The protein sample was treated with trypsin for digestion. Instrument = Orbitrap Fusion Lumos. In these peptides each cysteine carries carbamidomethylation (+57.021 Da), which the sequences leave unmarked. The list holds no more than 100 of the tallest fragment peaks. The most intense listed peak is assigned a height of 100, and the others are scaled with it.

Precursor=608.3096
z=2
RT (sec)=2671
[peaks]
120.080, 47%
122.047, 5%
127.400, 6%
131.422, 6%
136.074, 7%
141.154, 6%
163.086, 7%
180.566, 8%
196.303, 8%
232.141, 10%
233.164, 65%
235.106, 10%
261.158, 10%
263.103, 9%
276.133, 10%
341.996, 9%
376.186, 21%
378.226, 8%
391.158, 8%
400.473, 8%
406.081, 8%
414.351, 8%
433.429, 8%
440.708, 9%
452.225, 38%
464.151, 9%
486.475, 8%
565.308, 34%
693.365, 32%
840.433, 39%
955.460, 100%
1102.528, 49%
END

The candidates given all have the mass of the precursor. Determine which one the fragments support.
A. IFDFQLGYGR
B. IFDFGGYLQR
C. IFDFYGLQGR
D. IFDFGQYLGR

The peptide is IFDFQLGYGR (A). Count of matched b and y ions: 9 for A, 6 for B, 7 for C and 7 for D.

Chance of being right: 99%
Matched peaks:
232.141 y2+ +GR
452.225 y4+ +GY
565.308 y5+ +L
693.365 y6+ +Q
840.433 y7+ +F
955.460 y8+ +D
1102.528 y9+ +F
261.158 b2+ +IF
376.186 b3+ +D
233.164 a2+
235.106 int FD-CO
263.103 int FD
276.133 int FQ
391.158 int DFQ
120.080 imm(F)
136.074 imm(Y)